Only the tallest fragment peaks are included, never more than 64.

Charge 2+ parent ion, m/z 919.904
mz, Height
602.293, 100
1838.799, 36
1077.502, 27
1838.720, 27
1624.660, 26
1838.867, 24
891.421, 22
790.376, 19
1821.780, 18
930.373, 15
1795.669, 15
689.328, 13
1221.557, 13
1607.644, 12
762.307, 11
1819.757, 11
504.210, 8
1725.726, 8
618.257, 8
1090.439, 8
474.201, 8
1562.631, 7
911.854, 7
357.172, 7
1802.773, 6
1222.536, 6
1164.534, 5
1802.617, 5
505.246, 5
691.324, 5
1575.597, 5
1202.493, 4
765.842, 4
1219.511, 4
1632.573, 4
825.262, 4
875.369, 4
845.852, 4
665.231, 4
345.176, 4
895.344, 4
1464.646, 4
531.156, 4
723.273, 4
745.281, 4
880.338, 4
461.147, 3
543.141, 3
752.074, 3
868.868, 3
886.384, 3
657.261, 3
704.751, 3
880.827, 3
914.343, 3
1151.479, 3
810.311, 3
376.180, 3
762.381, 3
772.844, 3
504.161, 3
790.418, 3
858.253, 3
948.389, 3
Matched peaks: 505.246 y4, 602.293 y5, 689.328 y6, 790.376 y7, 891.421 y8, 1077.502 y9, 1164.534 y10, 1221.557 y11, 1464.646 y13, 1624.660 y14, 1725.726 y15, 504.210 b4, 618.257 b5, 762.307 b7, 948.389 b8, 1607.644 y14-17, 657.261 b6-18, 745.281 b7-17, 930.373 b8-18, 1219.511 b11-18, 1838.799 parent, 461.147 int C[+57.0215]ENG
Peptide candidates:
* LTC[+57.0215]ENGSWTTSPPTC[+57.0215]K (high, 99%)
Modified residues: carbamidomethylation on C3 and carbamidomethylation on C15 | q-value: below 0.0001 | Observed mass: 1837.793 Da | Order not fixed by the main ion series: P13-K16

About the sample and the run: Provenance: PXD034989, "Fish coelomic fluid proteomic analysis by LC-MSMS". Protein cleavage by trypsin. Instrument | timsTOF Pro.